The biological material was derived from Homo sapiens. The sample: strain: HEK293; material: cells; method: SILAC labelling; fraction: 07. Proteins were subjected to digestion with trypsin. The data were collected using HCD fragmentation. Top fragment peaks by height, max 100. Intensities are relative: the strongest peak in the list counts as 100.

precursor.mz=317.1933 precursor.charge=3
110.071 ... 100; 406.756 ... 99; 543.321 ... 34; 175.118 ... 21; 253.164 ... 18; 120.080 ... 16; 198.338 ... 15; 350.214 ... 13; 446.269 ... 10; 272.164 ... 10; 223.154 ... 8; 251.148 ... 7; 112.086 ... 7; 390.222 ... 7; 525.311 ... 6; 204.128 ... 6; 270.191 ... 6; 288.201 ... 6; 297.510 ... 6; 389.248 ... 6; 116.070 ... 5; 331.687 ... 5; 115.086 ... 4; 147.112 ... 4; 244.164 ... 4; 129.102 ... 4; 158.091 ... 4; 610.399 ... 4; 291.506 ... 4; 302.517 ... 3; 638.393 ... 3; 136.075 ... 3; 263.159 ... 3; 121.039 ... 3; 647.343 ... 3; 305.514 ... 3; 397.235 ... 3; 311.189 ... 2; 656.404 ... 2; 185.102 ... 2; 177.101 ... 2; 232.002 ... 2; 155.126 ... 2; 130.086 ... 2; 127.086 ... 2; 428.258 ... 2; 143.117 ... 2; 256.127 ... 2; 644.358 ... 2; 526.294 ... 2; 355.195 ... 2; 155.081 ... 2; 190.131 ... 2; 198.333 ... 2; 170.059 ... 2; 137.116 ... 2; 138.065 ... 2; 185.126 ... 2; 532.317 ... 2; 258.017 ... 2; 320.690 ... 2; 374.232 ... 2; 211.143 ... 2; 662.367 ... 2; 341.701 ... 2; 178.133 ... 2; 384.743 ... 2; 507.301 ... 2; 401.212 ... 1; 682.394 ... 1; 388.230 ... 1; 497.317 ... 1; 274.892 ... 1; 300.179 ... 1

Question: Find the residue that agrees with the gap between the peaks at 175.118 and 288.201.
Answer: The interval measures 113.083 and matches leucine or isoleucine (L/I), residue mass 113.084.

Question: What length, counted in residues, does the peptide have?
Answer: Its length is 8 residues.

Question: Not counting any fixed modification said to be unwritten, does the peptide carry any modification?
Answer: Modifications to report: none.

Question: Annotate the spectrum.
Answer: 110.071 [immonium H], 112.086 [immonium R-NH3], 127.086 [internal PG-CO], 155.081 [internal PG], 158.091 [y1-NH3], 175.118 [y1], 204.128 [b3++], 223.154 [a2], 251.148 [b2], 256.127 [internal PGT], 263.159 [y5-H2O++], 270.191 [y2-H2O], 272.164 [y5++], 288.201 [y2], 311.189 [p-H2O+++], 331.687 [b6++], 341.701 [y6-NH3++], 350.214 [y6++], 388.230 [b7++], 389.248 [y3], 390.222 [b3-NH3], 406.756 [y7++], 428.258 [y4-H2O], 446.269 [y4], 525.311 [y5-H2O], 526.294 [y5-NH3], 543.321 [y5], 644.358 [b6-H2O], 662.367 [b6], 682.394 [y6-NH3]

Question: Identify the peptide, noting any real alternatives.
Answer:
- HLRPGTLR, probability 99%

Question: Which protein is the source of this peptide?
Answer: Nucleoside diphosphate kinase homolog 7 (NME7, Q9Y5B8), residues 335 to 342.

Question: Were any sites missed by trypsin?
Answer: Count: 0.

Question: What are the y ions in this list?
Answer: y1, y2, y3, y4, y5, y6 and y7.

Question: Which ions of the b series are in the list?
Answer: b2, b3, b6 and b7.